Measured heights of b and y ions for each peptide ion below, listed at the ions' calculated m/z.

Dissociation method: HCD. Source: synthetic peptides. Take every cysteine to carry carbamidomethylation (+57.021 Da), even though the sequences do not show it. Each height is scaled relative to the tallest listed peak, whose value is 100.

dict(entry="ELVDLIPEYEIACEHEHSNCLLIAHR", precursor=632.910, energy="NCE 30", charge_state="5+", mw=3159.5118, mz=[175.119,243.134,248.653,342.202,383.215,457.229,496.299,570.313,609.383,616.286,653.981,683.397,696.995,722.467,743.870,751.349,794.364,808.392,826.714,888.407,923.925,980.467,1044.989,1083.573,1126.520], intensity=[34,29,7,26,67,42,100,67,80,28,27,9,8,14,13,48,7,10,83,38,83,35,26,11,26], label=["y1","b2","y4++","b3","y3","b4","y4","b5","y5","y15+++","y16+++","b6","y17+++","y6","y12++","y18+++","y19+++","y13++","y20+++","y14++","y15++","y16++","y17++","y9","y18++"])

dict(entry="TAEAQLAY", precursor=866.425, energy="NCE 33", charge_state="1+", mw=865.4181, mz=[173.092,182.081,253.118,302.135,366.202,373.172,494.261,501.230,614.314,685.352], intensity=[71,12,11,100,4,82,5,45,36,8], label=["b2","y1","y2","b3","y3","b4","y4","b5","b6","b7"])

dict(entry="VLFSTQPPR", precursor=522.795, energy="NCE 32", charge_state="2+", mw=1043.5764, mz=[175.119,213.160,360.228,369.224,497.283,598.331,685.363,832.431,945.515], intensity=[2,26,2,26,6,14,42,100,7], label=["y1","b2","b3","y3","y4","y5","y6","y7","y8"])

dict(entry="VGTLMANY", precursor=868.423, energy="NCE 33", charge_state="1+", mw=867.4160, mz=[157.097,182.081,258.145,296.124,367.161,371.229,498.202,502.269,573.307,687.349], intensity=[8,10,100,57,15,47,18,20,17,10], label=["b2","y1","b3","y2","y3","b4","y4","b5","b6","b7"])

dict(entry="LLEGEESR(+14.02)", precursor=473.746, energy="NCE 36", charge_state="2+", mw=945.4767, mz=[189.135,227.175,276.167,405.209,534.252,591.273,720.316,833.400], intensity=[13,21,33,15,5,60,100,23], label=["y1","b2","y2","y3","y4","y5","y6","y7"])

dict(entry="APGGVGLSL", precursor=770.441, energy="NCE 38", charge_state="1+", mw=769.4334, mz=[132.102,169.097,219.134,226.119,283.140,332.218,382.208,389.239,439.230,488.308,552.314,639.346,699.404], intensity=[4,29,34,17,100,2,40,2,30,1,10,3,14], label=["y1","b2","y2","b3","b4","y3","b5","y4","b6","y5","b7","b8","y8"])

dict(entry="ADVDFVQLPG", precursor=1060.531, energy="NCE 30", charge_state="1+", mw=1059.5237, mz=[173.092,187.071,286.140,286.176,401.167,548.235,647.304,775.362,888.446], intensity=[43,8,15,8,56,100,59,32,29], label=["y2","b2","b3","y3","b4","b5","b6","b7","b8"])

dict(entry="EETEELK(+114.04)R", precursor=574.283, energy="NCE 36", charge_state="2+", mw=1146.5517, mz=[175.119,259.092,360.140,417.257,530.341,659.383,788.426,889.474], intensity=[44,28,13,26,51,95,69,100], label=["y1","b2","b3","y2","y3","y4","y5","y6"])

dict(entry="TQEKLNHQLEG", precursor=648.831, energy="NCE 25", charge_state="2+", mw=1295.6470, mz=[205.082,230.114,318.166,359.156,446.225,487.251,490.251,534.278,546.793,583.283,600.335,611.315,697.326,714.378,810.410,851.437,938.505,979.496,1067.548], intensity=[22,46,17,15,12,6,61,8,77,13,9,100,15,10,8,29,8,19,28], label=["y2","b2","y3","b3","y4","b4","b8++","y9++","b9++","y5","b5","b10++","y6","b6","y7","b7","y8","b8","y9"])

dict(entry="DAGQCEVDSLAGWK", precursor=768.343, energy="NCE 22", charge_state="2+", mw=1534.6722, mz=[147.113,187.071,244.093,333.192,372.151,390.214,461.251,532.182,574.335,582.771,646.801,661.225,661.367,675.311,710.830,760.293,776.394,875.320,875.462,962.352,1004.505,1075.436,1146.473,1164.535,1203.495,1292.594,1349.615,1389.574], intensity=[16,24,8,8,39,33,25,20,8,20,25,15,20,58,8,21,60,4,40,3,47,4,12,100,4,2,6,6], label=["y1","b2","b3","y2","b4","y3","y4","b5","y5","y10++","y11++","b6","y6","y12++","y13++","b7","y7","b8","y8","b9","y9","b10","b11","y10","b12","y11","y12","b13"])

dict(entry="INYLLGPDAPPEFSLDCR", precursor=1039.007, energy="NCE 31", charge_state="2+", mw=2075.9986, mz=[175.119,228.134,335.150,391.198,450.177,504.282,560.758,563.261,596.277,617.366,650.293,674.387,702.317,730.827,797.361,926.404,957.504,1023.456,1120.509,1191.546,1306.573,1403.626,1460.647,1573.732], intensity=[3,49,47,100,5,30,23,3,1,5,7,4,4,2,11,3,3,15,94,55,6,44,76,20], label=["y1","b2","y2","b3","y3","b4","y9++","y4","y10++","b5","y5","b6","y12++","y13++","y6","y7","b9","y8","y9","y10","y11","y12","y13","y14"])

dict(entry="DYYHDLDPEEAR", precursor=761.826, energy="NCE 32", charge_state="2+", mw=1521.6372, mz=[175.119,246.156,279.098,375.199,541.249,579.220,601.294,622.781,694.247,704.312,716.321,807.331,829.405,922.358,944.432,1081.491,1244.554], intensity=[9,16,11,6,40,8,100,10,13,3,12,6,17,13,35,13,3], label=["y1","y2","b2","y3","y9++","b4","y5","y10++","b5","y11++","y6","b6","y7","b7","y8","y9","y10"])

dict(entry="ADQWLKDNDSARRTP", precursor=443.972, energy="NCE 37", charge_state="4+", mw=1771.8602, mz=[116.071,187.071,217.118,300.682,315.130,344.198,373.219,387.199,401.712,424.893,458.733,486.920,516.247,529.606,567.948,580.294,636.836,687.390,729.876,971.458,1031.486], intensity=[14,16,4,2,4,81,6,5,6,4,80,3,83,1,2,100,90,8,39,1,1], label=["y1","b2","y2","y5++","b3","y6++","y3","y10+++","y7++","y11+++","y8++","y12+++","y9++","y13+++","y14+++","y10++","y11++","y6","y12++","b8","y9"])

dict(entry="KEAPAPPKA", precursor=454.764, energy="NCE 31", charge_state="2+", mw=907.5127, mz=[218.150,258.145,290.676,297.666,315.203,329.182,412.255,426.235,483.293,497.272,580.345,594.325,651.382,691.377,780.425], intensity=[9,6,5,7,24,20,100,9,7,68,20,12,27,6,13], label=["y2","b2","y6++","b6++","y3","b3","y4","b4","y5","b5","y6","b6","y7","b7","y8"])